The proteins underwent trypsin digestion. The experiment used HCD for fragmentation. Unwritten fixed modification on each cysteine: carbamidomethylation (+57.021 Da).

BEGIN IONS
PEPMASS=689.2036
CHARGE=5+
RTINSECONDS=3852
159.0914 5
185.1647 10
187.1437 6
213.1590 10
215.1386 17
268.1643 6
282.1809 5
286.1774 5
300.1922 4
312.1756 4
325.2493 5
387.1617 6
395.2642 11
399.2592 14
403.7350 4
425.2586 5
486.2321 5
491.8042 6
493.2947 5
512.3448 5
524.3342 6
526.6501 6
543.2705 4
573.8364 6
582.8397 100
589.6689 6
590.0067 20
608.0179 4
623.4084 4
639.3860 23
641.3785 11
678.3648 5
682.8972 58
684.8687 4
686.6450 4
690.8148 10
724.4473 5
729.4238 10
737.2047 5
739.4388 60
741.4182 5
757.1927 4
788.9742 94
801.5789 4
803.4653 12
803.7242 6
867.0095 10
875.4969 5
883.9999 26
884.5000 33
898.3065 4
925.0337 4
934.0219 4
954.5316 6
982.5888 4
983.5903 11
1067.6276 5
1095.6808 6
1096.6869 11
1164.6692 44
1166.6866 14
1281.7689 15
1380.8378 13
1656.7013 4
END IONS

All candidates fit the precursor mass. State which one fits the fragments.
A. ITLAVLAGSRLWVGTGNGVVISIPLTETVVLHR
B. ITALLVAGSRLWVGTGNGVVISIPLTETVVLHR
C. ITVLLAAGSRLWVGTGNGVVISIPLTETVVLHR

Choice B, ITALLVAGSRLWVGTGNGVVISIPLTETVVLHR.

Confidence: 99%
Explained peaks: 582.84 -> y10^2, 788.97 -> y14^2, 739.44 -> y13^2, 682.90 -> y12^2, 1164.67 -> y10, 884.50 -> b18^2 iso1, 884.00 -> b18^2, 639.39 -> y11^2, 215.14 -> b2, 1281.77 -> b12, 399.26 -> b4, 1380.84 -> b13, 641.38 -> b12^2, 213.16 -> int(LV), 185.16 -> int(LV-CO), 867.01 -> y16^2, 954.53 -> y8, 1095.68 -> b11, 573.84 -> y10-H2O^2, 187.14 -> a2, 268.16 -> b3-H2O, 524.33 -> y4, 491.80 -> b10^2, 1067.63 -> y9, 159.09 -> W immonium, 512.34 -> b5, 286.18 -> b3, 724.45 -> y6, 282.18 -> int(VIS-H2O), 425.26 -> y3, 493.29 -> y13^3, 875.50 -> b18-NH3^2, 300.19 -> int(VIS), 623.41 -> y5, 925.03 -> b19-NH3^2, 982.59 -> b10, 312.18 -> y2